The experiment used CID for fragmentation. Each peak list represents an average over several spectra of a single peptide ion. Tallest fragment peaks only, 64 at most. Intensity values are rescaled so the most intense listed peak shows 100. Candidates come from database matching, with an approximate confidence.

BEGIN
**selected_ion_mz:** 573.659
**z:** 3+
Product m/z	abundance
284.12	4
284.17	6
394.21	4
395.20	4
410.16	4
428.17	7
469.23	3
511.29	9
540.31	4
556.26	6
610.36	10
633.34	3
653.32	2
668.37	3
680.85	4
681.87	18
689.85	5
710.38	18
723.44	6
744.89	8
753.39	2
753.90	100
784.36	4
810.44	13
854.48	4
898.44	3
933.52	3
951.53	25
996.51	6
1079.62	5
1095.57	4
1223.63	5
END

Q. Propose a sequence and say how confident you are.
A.
1) VISGPGEKPMIVVQHK (prob. 0.99)

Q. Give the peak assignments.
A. 284.17: y2 | 610.36: y5 | 723.44: y6 | 854.48: y7 | 951.53: y8 | 1079.62: y9 | 540.31: y9^2 | 633.34: y11^2 | 681.87: y12^2 | 710.38: y13^2 | 753.90: y14^2 | 810.44: y15^2 | 996.51: b10 | 394.21: y3-H2O | 395.20: y3-NH3 | 744.89: y14-H2O^2 | 284.12: internal PGE | 668.37: internal PMIVVQ

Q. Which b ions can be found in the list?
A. b10.

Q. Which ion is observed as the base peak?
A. m/z: 753.90 | Ion: y14^2 | Description: the last 14 residues (SGPGEKPMIVVQHK), charge 2+

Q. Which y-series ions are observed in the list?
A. y2, y5, y6, y7, y8, y9, y11, y12, y13, y14 and y15.